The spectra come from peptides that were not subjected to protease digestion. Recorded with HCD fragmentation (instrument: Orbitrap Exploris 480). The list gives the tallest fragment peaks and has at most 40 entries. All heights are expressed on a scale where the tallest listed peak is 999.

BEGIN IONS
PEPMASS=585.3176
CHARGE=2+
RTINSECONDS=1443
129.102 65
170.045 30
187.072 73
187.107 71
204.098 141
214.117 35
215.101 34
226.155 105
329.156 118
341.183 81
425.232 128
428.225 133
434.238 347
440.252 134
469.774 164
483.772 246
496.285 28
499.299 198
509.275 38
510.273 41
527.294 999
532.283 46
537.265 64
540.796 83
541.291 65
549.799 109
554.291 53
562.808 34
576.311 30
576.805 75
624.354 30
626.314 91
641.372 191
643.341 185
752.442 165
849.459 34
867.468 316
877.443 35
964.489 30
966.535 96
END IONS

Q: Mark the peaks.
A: y2 +NA = 204.098, y6 = 643.341, b3 +RGD = 329.156, b4 +V = 428.225, b5 +V = 527.294, b7 +PK = 752.442, b8 +D = 867.468, b8++ = 434.238, b9 +V = 966.535, b9++ = 483.772, b10++ +N = 540.796, y2-NH3 = 187.072, y6-NH3 = 626.314, b8-H2O = 849.459, b8-H2O++ = 425.232, b10-NH3++ = 532.283, a5 = 499.299, precursor-H2O++ = 576.311, precursor-NH3++ = 576.805, internal-DV-CO = 187.107, internal-VN = 214.117, internal-DV = 215.101, internal-PK = 226.155, internal-PKD = 341.183, internal-VPKD = 440.252, internal-PKDVN = 554.291

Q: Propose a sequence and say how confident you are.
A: RGDVVPKDVNA (prob. 99%)

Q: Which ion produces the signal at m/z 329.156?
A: The peak at m/z 329.156 is b3: the first 3 residues (RGD), charge 1+.